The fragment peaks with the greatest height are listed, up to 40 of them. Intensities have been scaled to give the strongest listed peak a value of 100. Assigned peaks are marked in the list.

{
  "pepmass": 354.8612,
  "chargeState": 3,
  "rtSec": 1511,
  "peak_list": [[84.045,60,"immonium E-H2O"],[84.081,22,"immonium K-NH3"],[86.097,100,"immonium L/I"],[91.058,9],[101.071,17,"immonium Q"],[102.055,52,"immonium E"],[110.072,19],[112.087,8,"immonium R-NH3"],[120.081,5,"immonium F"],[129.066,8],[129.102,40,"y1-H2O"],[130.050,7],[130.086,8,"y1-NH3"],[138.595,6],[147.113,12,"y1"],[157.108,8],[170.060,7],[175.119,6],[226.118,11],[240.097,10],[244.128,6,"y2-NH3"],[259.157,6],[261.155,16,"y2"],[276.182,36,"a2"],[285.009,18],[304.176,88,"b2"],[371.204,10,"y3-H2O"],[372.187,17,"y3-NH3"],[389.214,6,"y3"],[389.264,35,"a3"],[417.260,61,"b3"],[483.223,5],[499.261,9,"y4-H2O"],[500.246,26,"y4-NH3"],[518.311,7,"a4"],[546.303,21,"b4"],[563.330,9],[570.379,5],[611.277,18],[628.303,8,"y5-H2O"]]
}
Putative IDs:
1. RFLEQQNK (99%)
PTMs: none
Molecular formula: C46H75N15O14
Calculated mass: 1061.5618 Da
Error: -0.0 ppm
Intensity explained: 82%
Backbone bonds with an ion: 6 of 7

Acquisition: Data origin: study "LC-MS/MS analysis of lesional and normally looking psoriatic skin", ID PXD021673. The sample was sourced from Homo sapiens. Recorded for this sample: material: healthy skin; clinical group: healthy volunteer. The sample was digested using trypsin. Fragment spectra were generated by HCD and measured on Q Exactive.